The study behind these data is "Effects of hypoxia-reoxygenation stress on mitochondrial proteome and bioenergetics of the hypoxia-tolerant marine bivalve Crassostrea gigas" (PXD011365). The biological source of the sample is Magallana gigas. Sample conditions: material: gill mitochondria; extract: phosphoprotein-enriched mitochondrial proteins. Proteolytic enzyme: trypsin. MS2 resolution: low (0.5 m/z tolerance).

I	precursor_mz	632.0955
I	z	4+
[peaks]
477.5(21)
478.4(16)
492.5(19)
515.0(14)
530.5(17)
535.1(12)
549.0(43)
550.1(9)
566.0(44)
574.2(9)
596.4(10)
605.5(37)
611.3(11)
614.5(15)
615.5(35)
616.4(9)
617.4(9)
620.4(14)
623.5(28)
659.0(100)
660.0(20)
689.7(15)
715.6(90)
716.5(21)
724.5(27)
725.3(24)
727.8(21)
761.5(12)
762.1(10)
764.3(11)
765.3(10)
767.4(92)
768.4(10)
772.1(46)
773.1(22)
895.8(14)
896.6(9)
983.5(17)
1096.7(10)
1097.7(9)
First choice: LLESSKDPLILSVAAHDLGEYVR [near certain, 99%]
Modifications: none
Molecular formula: C113H185N29O36
Precursor error: -0.3 ppm
Cleavages seen: 6 of 22
Neutral mass: 2524.353 Da
Residues whose order the peaks leave open: E3-L9, V13-D17, L18-R23
Labelled peaks: 615.5 [y11++] | 659.0 [y12++ +S] | 715.6 [y13++ +L] | 477.5 [y13+++] | 772.1 [y14++ +I] | 767.4 [y21+++] | 983.5 [b9] | 492.5 [b9++] | 1096.7 [b10 +I] | 549.0 [b10++] | 605.5 [b11++ +L] | 895.8 [b17++] | 596.4 [b11-H2O++] | 530.5 [y9++ or b5] | 566.0 [y10++ or y4] | 623.5 [y5 or y17+++]